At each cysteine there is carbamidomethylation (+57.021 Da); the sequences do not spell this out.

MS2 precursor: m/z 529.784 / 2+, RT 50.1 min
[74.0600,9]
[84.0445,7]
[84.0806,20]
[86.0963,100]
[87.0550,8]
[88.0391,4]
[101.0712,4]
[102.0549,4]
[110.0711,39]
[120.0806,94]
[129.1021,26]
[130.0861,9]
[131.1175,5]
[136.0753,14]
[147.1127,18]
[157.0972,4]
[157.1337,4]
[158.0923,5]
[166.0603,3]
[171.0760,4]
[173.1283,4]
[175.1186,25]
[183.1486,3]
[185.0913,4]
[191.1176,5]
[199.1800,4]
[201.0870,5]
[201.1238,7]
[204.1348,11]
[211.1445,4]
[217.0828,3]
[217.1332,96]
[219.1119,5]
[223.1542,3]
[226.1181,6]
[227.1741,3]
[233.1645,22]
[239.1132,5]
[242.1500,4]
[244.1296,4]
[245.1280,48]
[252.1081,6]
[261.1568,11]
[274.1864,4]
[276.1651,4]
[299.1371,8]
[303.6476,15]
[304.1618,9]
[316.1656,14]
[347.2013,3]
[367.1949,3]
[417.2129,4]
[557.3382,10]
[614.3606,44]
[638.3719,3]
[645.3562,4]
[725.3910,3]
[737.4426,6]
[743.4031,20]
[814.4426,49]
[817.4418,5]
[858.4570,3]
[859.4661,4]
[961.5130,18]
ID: PFAEGPLATR 99%
Elemental formula: C48H75N13O14; Theoretical neutral mass: 1057.5556 Da; Intensity explained: 64%; Backbone bonds with an ion: 8 of 9; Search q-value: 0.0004; Measured neutral mass: 1057.553 Da
Fragment annotation: imm T (74.0600); imm E-H2O (84.0445); imm L/I (86.0963); imm E (102.0549); imm F (120.0806); y1-NH3+ (158.0923); y1+ (175.1186); internal PL-CO (183.1486); internal FA-CO (191.1176); internal AE (201.0870); internal PL (211.1445); a2+ (217.1332); internal FA (219.1119); b2+ (245.1280); y2+ (276.1651); b3+ (316.1656); y3+ (347.2013); y5+ (557.3382); y6+ (614.3606); y7-H2O+ (725.3910); y7+ (743.4031); y8+ (814.4426); y9+ (961.5130)

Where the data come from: The study covers Caenorhabditis elegans and Homo sapiens. Protease used: trypsin. Instrument used: Q Exactive HF. Fragmentation used: HCD.